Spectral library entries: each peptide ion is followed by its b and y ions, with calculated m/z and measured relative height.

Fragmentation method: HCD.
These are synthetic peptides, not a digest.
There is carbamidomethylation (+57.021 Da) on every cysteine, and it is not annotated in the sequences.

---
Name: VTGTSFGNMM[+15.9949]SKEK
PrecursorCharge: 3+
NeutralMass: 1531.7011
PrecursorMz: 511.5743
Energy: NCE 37
moz: [147.113, 201.123, 258.145, 276.155, 404.250, 470.715, 491.282, 544.249, 587.765, 638.318, 666.800, 717.324, 769.358, 883.401, 940.423, 1087.491, 1174.523]
h: [43, 57, 25, 20, 21, 18, 47, 31, 25, 33, 18, 10, 22, 20, 100, 28, 23]
ann: ["y1", "b2", "b3", "y2", "y3", "y8²⁺", "y4", "y9²⁺", "y10²⁺", "y5", "y12²⁺", "y13²⁺", "y6", "y7", "y8", "y9", "y10"]

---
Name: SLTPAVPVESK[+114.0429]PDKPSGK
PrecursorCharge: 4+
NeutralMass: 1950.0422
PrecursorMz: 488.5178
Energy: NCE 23
moz: [201.123, 302.171, 364.701, 388.219, 461.581, 470.261, 485.769, 494.603, 516.314, 529.285, 550.633, 569.329, 584.316, 593.807, 643.341, 666.382, 691.867, 728.394, 741.402, 776.920]
h: [12, 9, 2, 2, 100, 20, 1, 2, 2, 8, 32, 10, 38, 29, 14, 1, 88, 6, 4, 4]
ann: ["b2", "b3", "y7²⁺", "y4", "y12³⁺", "b5", "y8²⁺", "y13³⁺", "y5", "y9²⁺", "y15³⁺", "b6", "y16³⁺", "y10²⁺", "y11²⁺", "b7", "y12²⁺", "y7", "y13²⁺", "y14²⁺"]

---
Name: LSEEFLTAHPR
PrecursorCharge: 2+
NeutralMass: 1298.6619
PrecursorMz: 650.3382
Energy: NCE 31
moz: [175.119, 201.123, 272.172, 291.161, 330.166, 347.703, 409.231, 421.238, 459.209, 480.268, 485.759, 550.280, 581.315, 593.796, 606.277, 694.399, 719.361, 841.468, 891.446, 970.510, 1028.505, 1099.553, 1186.585]
h: [8, 22, 65, 2, 8, 3, 35, 8, 16, 39, 6, 12, 100, 23, 9, 73, 2, 61, 1, 32, 4, 20, 16]
ann: ["y1", "b2", "y2", "y5²⁺", "b3", "y6²⁺", "y3", "y7²⁺", "b4", "y4", "y8²⁺", "y9²⁺", "y5", "y10²⁺", "b5", "y6", "b6", "y7", "b8", "y8", "b9", "y9", "y10"]

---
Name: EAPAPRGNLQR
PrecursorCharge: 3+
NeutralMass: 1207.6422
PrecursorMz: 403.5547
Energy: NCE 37
moz: [175.119, 201.087, 303.178, 372.217, 416.262, 420.744, 456.262, 504.789, 530.305, 540.307, 587.326]
h: [29, 3, 4, 5, 3, 100, 79, 54, 2, 2, 23]
ann: ["y1", "b2", "y2", "y6²⁺", "y3", "y7²⁺", "y8²⁺", "y9²⁺", "y4", "y10²⁺", "y5"]

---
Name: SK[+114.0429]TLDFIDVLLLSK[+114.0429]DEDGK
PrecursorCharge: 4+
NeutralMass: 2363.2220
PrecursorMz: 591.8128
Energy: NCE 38
moz: [147.113, 204.134, 319.161, 330.177, 431.225, 446.704, 448.204, 503.246, 544.309, 559.788, 563.231, 616.330, 659.336, 723.378, 805.369, 806.404, 892.401, 1005.485, 1034.515, 1118.569, 1231.653]
h: [8, 22, 12, 28, 19, 8, 14, 11, 10, 6, 35, 4, 31, 2, 23, 66, 100, 75, 9, 40, 11]
ann: ["y1", "y2", "y3", "b2", "b3", "y7²⁺", "y4", "y8²⁺", "b4", "y9²⁺", "y5", "y10²⁺", "b5", "y12²⁺", "y6", "b6", "y7", "y8", "b8", "y9", "y10"]

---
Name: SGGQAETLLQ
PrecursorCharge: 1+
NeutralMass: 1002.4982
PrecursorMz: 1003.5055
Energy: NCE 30
moz: [147.076, 202.082, 260.160, 330.141, 401.178, 530.221, 631.268, 744.352, 857.436]
h: [69, 14, 58, 46, 68, 51, 74, 100, 32]
ann: ["y1", "b3", "y2", "b4", "b5", "b6", "b7", "b8", "b9"]